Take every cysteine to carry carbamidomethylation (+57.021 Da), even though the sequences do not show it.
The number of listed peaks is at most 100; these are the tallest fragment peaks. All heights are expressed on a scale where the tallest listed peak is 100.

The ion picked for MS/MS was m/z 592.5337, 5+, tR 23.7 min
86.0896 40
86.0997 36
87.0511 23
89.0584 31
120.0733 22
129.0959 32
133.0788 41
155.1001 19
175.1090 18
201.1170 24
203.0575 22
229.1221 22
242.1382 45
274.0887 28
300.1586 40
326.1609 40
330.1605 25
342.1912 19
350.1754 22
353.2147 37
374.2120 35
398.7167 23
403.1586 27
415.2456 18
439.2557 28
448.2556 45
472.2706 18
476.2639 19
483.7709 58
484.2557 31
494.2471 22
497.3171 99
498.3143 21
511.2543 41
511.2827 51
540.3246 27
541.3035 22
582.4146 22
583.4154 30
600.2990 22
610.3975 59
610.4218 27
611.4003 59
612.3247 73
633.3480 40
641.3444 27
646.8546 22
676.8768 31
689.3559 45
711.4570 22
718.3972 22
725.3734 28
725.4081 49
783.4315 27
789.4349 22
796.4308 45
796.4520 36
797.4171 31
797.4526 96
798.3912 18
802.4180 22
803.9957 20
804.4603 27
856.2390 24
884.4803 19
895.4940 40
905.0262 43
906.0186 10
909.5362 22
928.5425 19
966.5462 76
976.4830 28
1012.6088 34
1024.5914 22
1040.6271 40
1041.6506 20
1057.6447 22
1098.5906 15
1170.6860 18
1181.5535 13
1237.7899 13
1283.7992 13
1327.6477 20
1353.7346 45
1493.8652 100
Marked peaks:
y3	374.2120
y4	511.2827
y5	612.3247
y6	725.4081
y7	796.4520
y8	895.4940
y8^2+	448.2556
y9	966.5462
y9^2+	483.7709
y10^2+	540.3246
y12^2+	633.3480
y13^2+	676.8768
b4	497.3171
b5	610.3975
b6	711.4570
b9	1040.6271
b13	1493.8652
b14^2+	803.9957
b16^2+	905.0262
y4-NH3	494.2471
y8-H2O^2+	439.2557
a5	582.4146
internal-DAI	300.1586
Assignment: RLLNITSEIKPLDISDAIAVAITHAQR [0.99]
Modifications: none
Chemical formula: C130H224N38O40
Error: -11.5 ppm
Intensity explained: 38%
Neutral mass: 2957.632 Da

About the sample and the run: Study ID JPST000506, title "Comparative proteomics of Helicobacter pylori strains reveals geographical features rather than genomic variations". Conditions of this sample: organism: Helicobacter pylori. Digestion of the proteins employed trypsin.